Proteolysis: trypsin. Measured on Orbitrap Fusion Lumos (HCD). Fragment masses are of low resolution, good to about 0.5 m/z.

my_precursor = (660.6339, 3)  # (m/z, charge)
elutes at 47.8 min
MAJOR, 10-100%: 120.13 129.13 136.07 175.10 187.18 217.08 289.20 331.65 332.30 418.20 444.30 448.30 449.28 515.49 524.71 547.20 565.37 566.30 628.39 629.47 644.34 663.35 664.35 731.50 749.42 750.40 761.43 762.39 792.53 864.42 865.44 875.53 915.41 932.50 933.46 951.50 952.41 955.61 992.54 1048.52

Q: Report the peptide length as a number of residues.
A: It has 18 residues.

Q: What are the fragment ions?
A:
m/z 749.42: y7
m/z 565.37: y5
m/z 951.50: y9
m/z 864.42: y8
m/z 448.30: b3
m/z 331.65: b5^2 or y6^2
m/z 547.20: b4
m/z 932.50: b8
m/z 750.40: y7 iso1
m/z 289.20: y3
m/z 761.43: b6
m/z 136.07: imm Y
m/z 418.20: y4
m/z 865.44: y8 iso1
m/z 915.41: b8-NH3
m/z 175.10: y1
m/z 952.41: y9 iso1
m/z 566.30: y5 iso1
m/z 524.71: y10^2
m/z 762.39: b6 iso1
m/z 120.13: imm F
m/z 731.50: y7-H2O
m/z 515.49: b9^2
m/z 449.28: b3 iso1
m/z 644.34: b5-H2O or y6-H2O
m/z 1048.52: y10

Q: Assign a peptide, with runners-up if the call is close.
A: YFHVDVNGPSDSPFEGGR [99%]

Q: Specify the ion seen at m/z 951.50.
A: m/z 951.50 is y9: the last 9 residues (SDSPFEGGR), charge 1+.